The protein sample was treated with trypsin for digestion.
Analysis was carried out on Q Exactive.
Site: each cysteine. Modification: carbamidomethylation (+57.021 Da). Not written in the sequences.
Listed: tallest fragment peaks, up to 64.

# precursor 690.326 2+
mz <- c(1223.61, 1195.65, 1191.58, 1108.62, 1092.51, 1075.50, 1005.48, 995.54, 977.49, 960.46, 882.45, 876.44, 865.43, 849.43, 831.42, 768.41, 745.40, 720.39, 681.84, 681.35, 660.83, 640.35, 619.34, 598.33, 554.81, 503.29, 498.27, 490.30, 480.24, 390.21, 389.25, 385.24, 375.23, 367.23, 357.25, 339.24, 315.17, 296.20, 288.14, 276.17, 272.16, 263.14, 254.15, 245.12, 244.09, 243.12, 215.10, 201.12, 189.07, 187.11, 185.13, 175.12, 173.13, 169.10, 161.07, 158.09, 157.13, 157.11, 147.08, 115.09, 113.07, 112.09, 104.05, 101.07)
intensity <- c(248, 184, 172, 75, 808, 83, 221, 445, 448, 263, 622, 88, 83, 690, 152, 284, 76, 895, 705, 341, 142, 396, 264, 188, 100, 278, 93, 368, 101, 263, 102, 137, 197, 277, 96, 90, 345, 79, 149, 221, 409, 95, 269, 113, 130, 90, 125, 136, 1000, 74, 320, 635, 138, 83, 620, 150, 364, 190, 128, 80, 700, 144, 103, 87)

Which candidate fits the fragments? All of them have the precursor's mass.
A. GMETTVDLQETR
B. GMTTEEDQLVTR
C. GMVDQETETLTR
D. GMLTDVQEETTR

Pick C, GMVDQETETLTR. Totals of matched b and y ions: 4 for A, 5 for B, 12 for C and 4 for D.

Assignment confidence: 99%
Fragment annotation: 175.12 y1, 276.17 y2, 389.25 y3, 490.30 y4, 619.34 y5, 720.39 y6, 849.43 y7, 977.49 y8, 1092.51 y9, 1191.58 y10, 189.07 b2, 288.14 b3, 157.11 y1-H2O, 158.09 y1-NH3, 831.42 y7-H2O, 960.46 y8-NH3, 480.24 y8-H2O²⁺, 161.07 a2, 187.11 int. VD-CO, 215.10 int. VD, 244.09 int. DQ, 101.07 imm Q, 104.05 imm M, 112.09 imm R-NH3
Likely also present: ALSLLNQHLNTR (2+, m/z 690.39): 185.13 b2, 272.16 b3, 385.24 b4, 390.21 y3, 503.29 y4, 640.35 y5, 768.41 y6, 882.45 y7, 995.54 y8, 1108.62 y9, 1195.65 y10